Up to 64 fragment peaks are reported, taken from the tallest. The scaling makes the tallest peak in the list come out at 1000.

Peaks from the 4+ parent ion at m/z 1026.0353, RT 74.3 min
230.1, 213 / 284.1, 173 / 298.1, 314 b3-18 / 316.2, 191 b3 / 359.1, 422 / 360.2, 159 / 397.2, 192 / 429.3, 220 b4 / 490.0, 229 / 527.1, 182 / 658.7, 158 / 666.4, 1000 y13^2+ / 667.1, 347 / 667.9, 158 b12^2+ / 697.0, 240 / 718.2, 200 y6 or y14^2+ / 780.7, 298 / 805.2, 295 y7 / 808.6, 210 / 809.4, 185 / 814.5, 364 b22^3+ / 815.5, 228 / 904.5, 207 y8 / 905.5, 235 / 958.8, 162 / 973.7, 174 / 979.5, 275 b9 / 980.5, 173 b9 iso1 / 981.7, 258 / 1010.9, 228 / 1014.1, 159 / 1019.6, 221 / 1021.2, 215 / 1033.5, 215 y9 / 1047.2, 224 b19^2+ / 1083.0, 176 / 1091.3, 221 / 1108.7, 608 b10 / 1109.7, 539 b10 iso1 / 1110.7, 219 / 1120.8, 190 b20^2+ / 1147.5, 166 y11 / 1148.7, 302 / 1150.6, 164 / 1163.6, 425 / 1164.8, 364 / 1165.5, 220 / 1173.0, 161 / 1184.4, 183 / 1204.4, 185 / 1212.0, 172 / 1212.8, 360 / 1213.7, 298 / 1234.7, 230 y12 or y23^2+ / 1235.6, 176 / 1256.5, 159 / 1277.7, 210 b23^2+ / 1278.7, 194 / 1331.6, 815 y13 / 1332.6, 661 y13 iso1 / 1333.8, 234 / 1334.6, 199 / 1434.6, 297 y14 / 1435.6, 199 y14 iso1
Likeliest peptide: DTVIKPLLVEPEGLEKETTFNSLLCPSGGEVSEELSLK
Match probability: 0.90
Mods: none
Chemical formula: C181H298N42O63S
Theoretical neutral mass: 4100.1127 Da
Error: -0.1 ppm
Bonds covered: 15 of 37
Protein's organism: Homo sapiens
Residues whose order the peaks leave open: D1-V3, K5-V9, P11-E12, G13-T19, N21-S22, P26-S27, S32-K38

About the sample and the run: Species sampled: Homo sapiens. Recorded for this sample: material: cerebrospinal fluid. Digestion enzyme: trypsin. The spectra come from Orbitrap Fusion Lumos, and fragmentation was by HCD. The fragment scans are low resolution (about ±0.5 m/z).